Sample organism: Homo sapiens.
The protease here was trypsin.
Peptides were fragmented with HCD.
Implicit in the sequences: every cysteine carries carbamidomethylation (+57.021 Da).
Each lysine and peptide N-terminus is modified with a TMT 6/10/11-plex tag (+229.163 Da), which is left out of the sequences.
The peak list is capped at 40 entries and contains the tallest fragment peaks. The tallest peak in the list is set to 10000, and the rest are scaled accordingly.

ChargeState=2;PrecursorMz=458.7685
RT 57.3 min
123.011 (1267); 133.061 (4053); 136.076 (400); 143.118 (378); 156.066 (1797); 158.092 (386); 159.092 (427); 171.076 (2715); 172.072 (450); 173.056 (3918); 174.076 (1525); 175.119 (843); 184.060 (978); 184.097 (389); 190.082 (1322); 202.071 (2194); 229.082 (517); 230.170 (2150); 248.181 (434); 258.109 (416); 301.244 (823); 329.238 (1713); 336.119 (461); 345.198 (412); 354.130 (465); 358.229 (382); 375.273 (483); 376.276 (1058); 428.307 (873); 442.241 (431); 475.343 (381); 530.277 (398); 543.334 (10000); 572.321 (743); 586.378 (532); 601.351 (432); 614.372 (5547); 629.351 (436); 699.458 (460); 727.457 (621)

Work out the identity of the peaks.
{"133.061": "y1", "190.082": "y2", "329.238": "b1", "428.307": "b2", "543.334": "b3", "614.372": "b4", "727.457": "b5", "172.072": "y2-H2O", "173.056": "y2-NH3", "301.244": "a1", "586.378": "a4", "699.458": "a5", "230.170": "whole tag"}

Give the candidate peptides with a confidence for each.
VVDALGN, probability 0.99

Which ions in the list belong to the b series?
b1, b2, b3, b4 and b5.

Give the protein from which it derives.
ATP synthase F(1) complex subunit alpha, mitochondrial (ATP5F1A, P25705), residues 150 to 156.

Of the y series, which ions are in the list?
y1 and y2.

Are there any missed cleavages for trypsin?
None.